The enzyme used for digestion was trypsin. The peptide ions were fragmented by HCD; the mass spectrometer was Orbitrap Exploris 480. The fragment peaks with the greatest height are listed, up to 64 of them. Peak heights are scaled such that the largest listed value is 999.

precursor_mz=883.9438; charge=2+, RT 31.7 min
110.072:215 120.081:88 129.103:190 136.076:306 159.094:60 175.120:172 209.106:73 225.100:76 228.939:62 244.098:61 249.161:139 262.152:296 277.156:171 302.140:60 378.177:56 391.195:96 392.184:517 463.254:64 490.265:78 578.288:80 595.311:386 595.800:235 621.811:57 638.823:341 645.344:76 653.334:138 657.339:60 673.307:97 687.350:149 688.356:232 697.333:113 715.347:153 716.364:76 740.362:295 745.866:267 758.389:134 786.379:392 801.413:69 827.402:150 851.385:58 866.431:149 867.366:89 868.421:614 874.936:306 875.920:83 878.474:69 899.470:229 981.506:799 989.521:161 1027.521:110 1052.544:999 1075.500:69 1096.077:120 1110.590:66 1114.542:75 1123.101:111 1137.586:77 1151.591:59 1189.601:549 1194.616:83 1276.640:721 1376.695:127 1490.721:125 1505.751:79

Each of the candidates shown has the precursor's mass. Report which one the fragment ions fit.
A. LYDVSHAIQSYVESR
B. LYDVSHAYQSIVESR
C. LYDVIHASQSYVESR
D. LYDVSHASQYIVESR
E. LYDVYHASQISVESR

Selected: A, LYDVSHAIQSYVESR. Matched ions (b and y): 26 for A, 21 for B, 20 for C, 21 for D and 15 for E.

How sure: 0.99
Ions assigned: imm H 110.072; imm Y 136.076; y1 175.120; int(HA) 209.106; int(SH) 225.100; a2 249.161; y2 262.152; b2 277.156; y3 391.195; b3 392.184; y4 490.265; b5 578.288; y10²⁺ 595.311; y11²⁺ 638.823; y5 653.334; a6 687.350; y12²⁺ 688.356; b6-H2O 697.333; b6 715.347; y6 740.362; y13²⁺ 745.866; a7 758.389; b7 786.379; y14²⁺ 827.402; y7-NH3 851.385; y7 868.421; p-H2O²⁺ 874.936; b8 899.470; y8 981.506; b9 1027.521; y9 1052.544; y10 1189.601; y11 1276.640; b12 1376.695; y13 1490.721; b13 1505.751